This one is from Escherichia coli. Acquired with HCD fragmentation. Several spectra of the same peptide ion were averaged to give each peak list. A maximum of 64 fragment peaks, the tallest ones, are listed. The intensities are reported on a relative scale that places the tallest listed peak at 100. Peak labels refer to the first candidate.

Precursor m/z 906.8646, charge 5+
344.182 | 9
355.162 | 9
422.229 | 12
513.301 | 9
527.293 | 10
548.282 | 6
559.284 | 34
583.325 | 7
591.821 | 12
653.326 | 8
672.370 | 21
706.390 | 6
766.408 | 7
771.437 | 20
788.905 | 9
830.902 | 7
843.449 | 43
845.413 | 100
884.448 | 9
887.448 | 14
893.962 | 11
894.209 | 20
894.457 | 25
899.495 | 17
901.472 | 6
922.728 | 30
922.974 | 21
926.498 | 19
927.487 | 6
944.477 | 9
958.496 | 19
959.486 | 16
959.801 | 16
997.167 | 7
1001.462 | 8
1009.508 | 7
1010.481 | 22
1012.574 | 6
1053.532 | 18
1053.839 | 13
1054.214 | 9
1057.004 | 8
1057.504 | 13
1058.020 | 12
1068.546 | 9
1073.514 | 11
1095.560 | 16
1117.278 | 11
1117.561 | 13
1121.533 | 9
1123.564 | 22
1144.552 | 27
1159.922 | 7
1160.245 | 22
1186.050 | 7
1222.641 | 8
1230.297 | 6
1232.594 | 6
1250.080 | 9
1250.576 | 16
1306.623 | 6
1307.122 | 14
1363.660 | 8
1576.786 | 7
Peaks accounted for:
- 845.413: y8
- 958.496: y9 +L
- 1095.560: y10 +H
- 548.282: y10²⁺
- 1159.922: y30³⁺
- 706.390: b6
- 843.449: b7 +H
- 422.229: b7²⁺
- 527.293: b9²⁺ +PI
- 591.821: b10²⁺ +E
- 830.902: b14²⁺
- 887.448: b15²⁺ +I
- 959.486: b24³⁺
- 997.167: b25³⁺ +L
- 1160.245: y30³⁺ isotope
Best hit: IRFTTSHPIEFTDDIIEVYRDTPELVSFLHLPVQSGSDR
Chance of being right: 90%
Formula: C204H313N53O64 | Calculated monoisotopic mass: 4529.2867 Da | Cleavages seen: 11 of 38 | Order taken from the database: I1-S6, P8-I9, F11-D14, I16-E24, V26-L29, P32-R39